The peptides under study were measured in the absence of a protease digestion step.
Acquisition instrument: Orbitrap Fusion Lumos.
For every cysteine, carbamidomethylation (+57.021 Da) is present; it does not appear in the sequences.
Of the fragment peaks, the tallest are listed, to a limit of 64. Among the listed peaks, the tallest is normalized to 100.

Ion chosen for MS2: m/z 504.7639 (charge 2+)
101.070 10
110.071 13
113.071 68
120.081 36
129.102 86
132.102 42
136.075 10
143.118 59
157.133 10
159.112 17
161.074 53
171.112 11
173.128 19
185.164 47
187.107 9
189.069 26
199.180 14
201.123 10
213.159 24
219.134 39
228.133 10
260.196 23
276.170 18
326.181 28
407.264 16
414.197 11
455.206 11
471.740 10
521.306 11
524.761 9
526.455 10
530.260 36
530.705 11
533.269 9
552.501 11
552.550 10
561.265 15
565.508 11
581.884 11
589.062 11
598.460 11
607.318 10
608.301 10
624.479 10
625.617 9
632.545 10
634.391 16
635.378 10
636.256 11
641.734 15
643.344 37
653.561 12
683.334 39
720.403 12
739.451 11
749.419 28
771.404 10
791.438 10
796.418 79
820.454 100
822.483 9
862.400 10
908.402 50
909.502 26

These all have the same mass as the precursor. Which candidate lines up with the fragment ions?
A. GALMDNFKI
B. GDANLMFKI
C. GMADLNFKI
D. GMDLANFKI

C, peptide GMADLNFKI.

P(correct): 99%
Fragment ions:
132.102  y1
260.196  y2
407.264  y3
521.306  y4
634.391  y5
749.419  y6
820.454  y7
189.069  b2
161.074  a2
414.197  int. ADLN
120.081  imm F